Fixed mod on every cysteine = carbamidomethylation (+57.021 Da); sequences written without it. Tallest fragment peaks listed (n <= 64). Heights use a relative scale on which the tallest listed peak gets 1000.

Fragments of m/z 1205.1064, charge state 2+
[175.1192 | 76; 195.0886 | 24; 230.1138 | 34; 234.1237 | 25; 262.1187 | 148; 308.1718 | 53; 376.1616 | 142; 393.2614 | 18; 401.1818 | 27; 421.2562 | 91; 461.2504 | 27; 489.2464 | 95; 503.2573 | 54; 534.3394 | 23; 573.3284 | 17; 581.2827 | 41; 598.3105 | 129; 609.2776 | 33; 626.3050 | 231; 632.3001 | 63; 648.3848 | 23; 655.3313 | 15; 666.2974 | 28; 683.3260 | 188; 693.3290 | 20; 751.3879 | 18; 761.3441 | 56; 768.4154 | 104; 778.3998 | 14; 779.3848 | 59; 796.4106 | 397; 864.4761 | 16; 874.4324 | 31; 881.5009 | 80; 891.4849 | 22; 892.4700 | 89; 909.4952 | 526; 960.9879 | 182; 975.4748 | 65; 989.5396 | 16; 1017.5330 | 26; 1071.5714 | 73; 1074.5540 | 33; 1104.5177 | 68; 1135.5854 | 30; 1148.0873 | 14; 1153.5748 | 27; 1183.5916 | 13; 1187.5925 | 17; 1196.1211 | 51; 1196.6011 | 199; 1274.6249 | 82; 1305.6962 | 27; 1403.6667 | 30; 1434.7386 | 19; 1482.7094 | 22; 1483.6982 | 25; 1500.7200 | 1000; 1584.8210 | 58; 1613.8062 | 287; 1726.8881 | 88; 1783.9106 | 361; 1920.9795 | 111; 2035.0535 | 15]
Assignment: NFNLHGLLPEAVETIEEQAER (confident)
Chemical formula: C105H165N29O36
Calculated mass: 2408.1972 Da
Mass error: +0.4 ppm
Intensity explained: 90%
Cleavages seen: 17 of 20
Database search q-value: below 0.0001
Protein match: NAD-dependent malic enzyme (maeA, Q7N6K4)
Species: Photorhabdus laumondii
Residues the ladder does not order: A11-V12, Q18-E20
Ions assigned: 1500.7200 = y13, 909.4952 = b8, 796.4106 = b7, 1783.9106 = y16, 1613.8062 = y14, 626.3050 = b5, 1196.6011 = precursor-NH3^2+, 683.3260 = b6, 960.9879 = y17^2+, 262.1187 = b2, 376.1616 = b3, 598.3105 = a5, 1920.9795 = y17, 768.4154 = a7, 489.2464 = b4, 421.2562 = int(LHGL), 1726.8881 = y15, 1274.6249 = y11, 881.5009 = a8, 175.1192 = y1, 1104.5177 = y9, 975.4748 = y8, 632.3001 = y5, 779.3848 = b7-NH3, 761.3441 = y6, 503.2573 = y4, 308.1718 = int(LHG), 1074.5540 = y19^2+, 609.2776 = b5-NH3, 874.4324 = y7, 1135.5854 = b10, 1403.6667 = y12, 666.2974 = b6-NH3, 1305.6962 = b12, 461.2504 = a4, 1017.5330 = y18^2+, 234.1237 = a2, 1483.6982 = y13-NH3, 195.0886 = int(HG), 1482.7094 = y13-H2O, 891.4849 = b8-H2O, 693.3290 = y12-H2O^2+, 1434.7386 = b13, 655.3313 = a6, 778.3998 = b7-H2O, 1148.0873 = y20^2+

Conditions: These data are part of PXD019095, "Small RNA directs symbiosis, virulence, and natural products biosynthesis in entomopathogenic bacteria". Source species: Photorhabdus laumondii. Proteins were proteolysed with trypsin. Spectra were acquired on Q Exactive.